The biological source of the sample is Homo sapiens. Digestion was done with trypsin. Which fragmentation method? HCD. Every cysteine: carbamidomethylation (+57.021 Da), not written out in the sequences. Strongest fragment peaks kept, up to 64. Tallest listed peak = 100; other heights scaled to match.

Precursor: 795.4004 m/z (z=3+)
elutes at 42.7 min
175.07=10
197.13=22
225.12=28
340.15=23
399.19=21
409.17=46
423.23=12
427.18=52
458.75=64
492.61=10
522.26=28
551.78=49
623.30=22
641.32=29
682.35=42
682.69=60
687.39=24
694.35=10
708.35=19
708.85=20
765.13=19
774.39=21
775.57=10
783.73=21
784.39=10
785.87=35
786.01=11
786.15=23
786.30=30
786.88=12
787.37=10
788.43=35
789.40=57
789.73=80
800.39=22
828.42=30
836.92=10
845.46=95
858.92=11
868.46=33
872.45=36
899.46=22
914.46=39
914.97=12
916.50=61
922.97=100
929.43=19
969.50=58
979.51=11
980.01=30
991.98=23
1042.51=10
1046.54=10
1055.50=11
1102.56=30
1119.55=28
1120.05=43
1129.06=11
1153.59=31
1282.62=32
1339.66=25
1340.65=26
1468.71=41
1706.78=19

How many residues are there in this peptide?
The peptide has 22 residues.

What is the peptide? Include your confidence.
(-17.03)-QLDSLTARTPSEGEAGTQRQQK 0.99

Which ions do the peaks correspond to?
197.13 [a2], 225.12 [b2], 340.15 [b3], 399.19 [a4], 409.17 [b4-18], 423.23 [y7^2+], 427.18 [b4], 458.75 [y8^2+], 522.26 [b5-18], 551.78 [y10^2+], 623.30 [b6-18], 641.32 [b6], 682.35 [y19^3+], 682.69 [y19^3+ 13C], 687.39 [y5], 694.35 [b7-18], 708.35 [y13^2+], 708.85 [y13^2+ 13C], 788.43 [y6], 789.40 [parent-18^3+], 789.73 [parent-17^3+], 828.42 [y7-17], 836.92 [y15^2+], 845.46 [y7], 868.46 [b8], 872.45 [y16^2+], 899.46 [y8-17], 914.46 [y17-17^2+], 916.50 [y8], 922.97 [y17^2+], 969.50 [b9], 979.51 [y18^2+], 1055.50 [b20^2+], 1102.56 [y10], 1119.55 [b21^2+], 1120.05 [b21^2+ 13C], 1153.59 [b11], 1282.62 [b12], 1339.66 [b13], 1468.71 [b14]